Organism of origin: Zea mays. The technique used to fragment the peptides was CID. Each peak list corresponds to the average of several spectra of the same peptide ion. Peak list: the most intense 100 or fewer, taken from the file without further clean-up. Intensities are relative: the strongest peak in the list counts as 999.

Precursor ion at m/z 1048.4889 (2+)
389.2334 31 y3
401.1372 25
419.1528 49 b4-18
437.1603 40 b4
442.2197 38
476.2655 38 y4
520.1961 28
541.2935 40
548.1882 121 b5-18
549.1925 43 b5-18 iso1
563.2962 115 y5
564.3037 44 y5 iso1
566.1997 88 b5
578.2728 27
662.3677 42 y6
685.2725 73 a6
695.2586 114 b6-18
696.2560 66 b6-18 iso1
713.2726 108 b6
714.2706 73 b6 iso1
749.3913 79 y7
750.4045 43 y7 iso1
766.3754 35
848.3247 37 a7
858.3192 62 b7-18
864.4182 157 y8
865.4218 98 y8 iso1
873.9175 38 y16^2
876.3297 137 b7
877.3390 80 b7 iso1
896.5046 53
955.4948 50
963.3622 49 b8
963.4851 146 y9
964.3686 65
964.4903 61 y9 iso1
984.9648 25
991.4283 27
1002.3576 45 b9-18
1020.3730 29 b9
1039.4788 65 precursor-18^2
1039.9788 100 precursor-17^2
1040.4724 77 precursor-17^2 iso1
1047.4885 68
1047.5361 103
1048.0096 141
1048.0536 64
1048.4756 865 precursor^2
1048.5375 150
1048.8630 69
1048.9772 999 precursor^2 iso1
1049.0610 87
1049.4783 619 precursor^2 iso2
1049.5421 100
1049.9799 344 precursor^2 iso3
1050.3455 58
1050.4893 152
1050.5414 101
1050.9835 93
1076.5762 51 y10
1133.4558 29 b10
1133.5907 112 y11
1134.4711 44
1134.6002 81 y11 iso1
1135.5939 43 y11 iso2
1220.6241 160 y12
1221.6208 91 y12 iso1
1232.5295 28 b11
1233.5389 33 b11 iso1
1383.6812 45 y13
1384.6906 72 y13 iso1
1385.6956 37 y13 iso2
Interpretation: EGYSEFYSGLVDSVSSELK (prob. 0.99)
Calculated monoisotopic mass: 2094.9633 Da
Intensity explained: 78%
Order not shown by the fragments: E1-Y3, E17-K19